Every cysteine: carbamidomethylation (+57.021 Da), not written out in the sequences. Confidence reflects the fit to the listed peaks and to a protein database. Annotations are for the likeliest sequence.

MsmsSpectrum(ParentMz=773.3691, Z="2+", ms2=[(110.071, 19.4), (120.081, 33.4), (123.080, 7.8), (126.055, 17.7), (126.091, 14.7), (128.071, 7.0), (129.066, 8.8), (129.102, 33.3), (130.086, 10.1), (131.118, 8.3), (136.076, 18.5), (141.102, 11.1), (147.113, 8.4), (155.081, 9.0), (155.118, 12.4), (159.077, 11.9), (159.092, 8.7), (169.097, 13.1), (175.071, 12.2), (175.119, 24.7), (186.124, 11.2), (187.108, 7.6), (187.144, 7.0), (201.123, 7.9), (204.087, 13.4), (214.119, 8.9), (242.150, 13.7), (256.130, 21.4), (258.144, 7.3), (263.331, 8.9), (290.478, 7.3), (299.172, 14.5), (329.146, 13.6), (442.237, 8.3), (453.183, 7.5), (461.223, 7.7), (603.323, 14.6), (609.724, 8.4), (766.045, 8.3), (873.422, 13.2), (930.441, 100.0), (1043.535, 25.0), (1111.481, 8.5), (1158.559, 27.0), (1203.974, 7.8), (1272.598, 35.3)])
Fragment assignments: 175.119 = y1 +R, 873.422 = y7, 930.441 = y8 +G, 1043.535 = y9 +I, 1158.559 = y10 +D, 1272.598 = y11 +N, 175.071 = b2 +SS, 256.130 = b3-H2O, 329.146 = int(VND), 159.092 = immonium W
Candidates, best first:
1) SSVNDIGDD(-h2o)WKATR	less likely, 30%
2) SSVNDIGD(-h2o)DWKATR	less likely, 30%
3) SSVNDIGDDWKAT(-h2o)R	less likely, 10%
Localization is not certain.
Precursor neutral mass: 1544.724 Da

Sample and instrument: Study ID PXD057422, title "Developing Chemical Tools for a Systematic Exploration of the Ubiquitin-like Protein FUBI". Organism: Homo sapiens. Experimental condition: strain: HEK293T; material: cell lysate pulldown; extract: neutravidin affinity pulldown. Digestion protease: trypsin. Spectra from Orbitrap Exploris 480. Fragment m/z values are singly charged equivalents where a charge could be assigned, and as recorded otherwise.